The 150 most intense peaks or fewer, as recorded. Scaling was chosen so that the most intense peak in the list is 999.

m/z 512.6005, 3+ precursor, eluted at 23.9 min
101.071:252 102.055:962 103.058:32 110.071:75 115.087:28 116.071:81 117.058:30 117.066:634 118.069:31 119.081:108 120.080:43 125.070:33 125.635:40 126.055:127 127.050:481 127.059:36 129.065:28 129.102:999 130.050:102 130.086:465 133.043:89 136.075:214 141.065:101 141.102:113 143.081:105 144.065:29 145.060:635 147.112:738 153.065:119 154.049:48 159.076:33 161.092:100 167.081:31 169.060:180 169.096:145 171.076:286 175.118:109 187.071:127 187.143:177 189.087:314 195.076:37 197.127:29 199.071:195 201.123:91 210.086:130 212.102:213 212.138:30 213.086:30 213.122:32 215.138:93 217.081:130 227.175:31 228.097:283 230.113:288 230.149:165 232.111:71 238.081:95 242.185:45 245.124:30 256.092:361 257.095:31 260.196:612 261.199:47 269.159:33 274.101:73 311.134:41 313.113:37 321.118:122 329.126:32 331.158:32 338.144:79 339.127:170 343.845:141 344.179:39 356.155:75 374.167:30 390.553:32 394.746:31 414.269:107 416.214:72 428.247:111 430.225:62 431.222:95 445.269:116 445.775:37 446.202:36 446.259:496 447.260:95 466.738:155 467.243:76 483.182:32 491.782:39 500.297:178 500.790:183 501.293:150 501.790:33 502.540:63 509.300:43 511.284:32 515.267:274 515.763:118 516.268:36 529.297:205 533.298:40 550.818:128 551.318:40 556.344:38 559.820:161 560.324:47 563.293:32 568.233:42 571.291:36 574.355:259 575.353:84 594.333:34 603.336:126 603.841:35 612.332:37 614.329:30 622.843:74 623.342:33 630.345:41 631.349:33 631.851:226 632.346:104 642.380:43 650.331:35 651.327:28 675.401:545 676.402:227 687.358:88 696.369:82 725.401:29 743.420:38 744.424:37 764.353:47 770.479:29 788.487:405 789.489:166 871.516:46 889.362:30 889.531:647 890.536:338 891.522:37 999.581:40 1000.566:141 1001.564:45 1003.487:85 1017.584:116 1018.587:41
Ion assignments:
* 129.10 = y1-H2O
* 102.06 = imm(E)
* 147.11 = y1
* 889.53 = y8
* 145.06 = b2
* 117.07 = a2
* 260.20 = y2
* 675.40 = y6
* 446.26 = y4
* 127.05 = b2-H2O
* 130.09 = y1-NH3
* 788.49 = y7
* 256.09 = b3-H2O
* 890.54 = y8 isotope
* 189.09 = internal-ST
* 230.11 = internal-TQ
* 171.08 = internal-ST-H2O
* 574.36 = y5
* 101.07 = imm(Q)
* 676.40 = y6 isotope
* 631.85 = y12 2+
* 212.10 = internal-TQ-H2O
* 199.07 = internal-SE-H2O
* 500.79 = y9-NH3 2+
* 169.06 = internal-EG-H2O
* 500.30 = y9-H2O 2+
* 187.14 = internal-TL-CO
* 789.49 = y7 isotope
* 230.15 = internal-TK
* 559.82 = y10 2+
* 501.29 = y9-NH3 2+ isotope
* 1000.57 = y9-NH3
* 217.08 = internal-SE
* 550.82 = y10-H2O 2+
* 187.07 = internal-EG
* 603.34 = y11 2+
* 1017.58 = y9
* 445.27 = y8 2+
* 428.25 = y4-H2O
* 161.09 = internal-ST-CO
* 447.26 = y4 isotope
* 215.14 = internal-TL
* 687.36 = y13-H2O 2+
* 575.35 = y5 isotope
* 696.37 = y13 2+
* 622.84 = y12-H2O 2+
* 274.10 = b3
* 416.21 = internal-TKGE
* 560.32 = y10 2+ isotope
* 261.20 = y2 isotope
* 871.52 = y8-H2O
* 1001.56 = y9-NH3 isotope
* 242.19 = y2-H2O
* 509.30 = y9 2+
* 1018.59 = y9 isotope
* 551.32 = y10-H2O 2+ isotope
* 999.58 = y9-H2O
* 556.34 = y5-H2O
* 313.11 = b4-H2O
* 445.78 = y8 2+ isotope
* 603.84 = y11 2+ isotope
* 594.33 = y11-H2O 2+
* 501.79 = y9-NH3 2+ 2nd isotope
* 159.08 = internal-EG-CO
* 623.34 = y12-H2O 2+ isotope
* 103.06 = imm(E) isotope
* 331.16 = internal-TQT
* 118.07 = a2 isotope
* 394.75 = y7 2+
* 257.10 = b3-H2O isotope
* 212.14 = internal-TK-H2O
* 374.17 = internal-GSTQ
* 197.13 = internal-TL-H2O
* 770.48 = y7-H2O
Top candidate: GSEGSTQTLTKGELK [99%]
Formula: C63H110N18O26; Monoisotopic mass: 1534.7839 Da; Share of listed intensity explained: 72%; Backbone bonds with an ion: 12 of 14; Organism: Homo sapiens; Specificity: one end was not made by the enzyme

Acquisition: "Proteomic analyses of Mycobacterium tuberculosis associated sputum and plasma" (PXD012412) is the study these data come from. The study's record names Mycobacterium tuberculosis and Homo sapiens. Sample details: extract: FASP tryptic digest. Proteins were digested with trypsin. Measured on Q Exactive (HCD).